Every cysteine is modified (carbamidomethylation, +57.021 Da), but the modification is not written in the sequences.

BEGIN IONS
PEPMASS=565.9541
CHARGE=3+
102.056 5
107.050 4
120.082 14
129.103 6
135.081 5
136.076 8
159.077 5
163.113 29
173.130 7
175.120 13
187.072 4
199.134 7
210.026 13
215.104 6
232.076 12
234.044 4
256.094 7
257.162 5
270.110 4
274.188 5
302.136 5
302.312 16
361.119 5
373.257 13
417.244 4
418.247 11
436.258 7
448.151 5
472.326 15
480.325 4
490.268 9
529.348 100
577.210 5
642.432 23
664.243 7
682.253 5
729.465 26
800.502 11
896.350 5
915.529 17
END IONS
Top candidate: ACESFSVDASLGVVVR
Conf.: 0.99
Modifications: only the fixed ones; Molecular formula: C72H118N20O25S; Explained intensity: 68%; Bonds covered: 13 of 15; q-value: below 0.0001; Organism: Bos taurus; Neutral mass: 1694.840 Da; Residues whose order the peaks leave open: A1-C2, F5-S6
Explained peaks: 529.348 [y5] | 729.465 [y7] | 642.432 [y6] | 915.529 [y9] | 472.326 [y4] | 120.082 [imm. F] | 373.257 [y3] | 175.120 [y1] | 232.076 [b2] | 800.502 [y8] | 664.243 [b6-18] | 215.104 [internal-VD] | 159.077 [internal-AS] | 102.056 [imm. E] | 361.119 [b3] | 274.188 [y2] | 302.136 [internal-SVD] | 448.151 [b4] | 682.253 [b6] | 257.162 [y2-17] | 896.350 [b8] | 577.210 [b5-18] | 187.072 [internal-DA]

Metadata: Taxon: Bos taurus. Experimental condition: material: in vitro matured oocytes (pool of 200). Proteolysis: trypsin. Spectra from Q Exactive.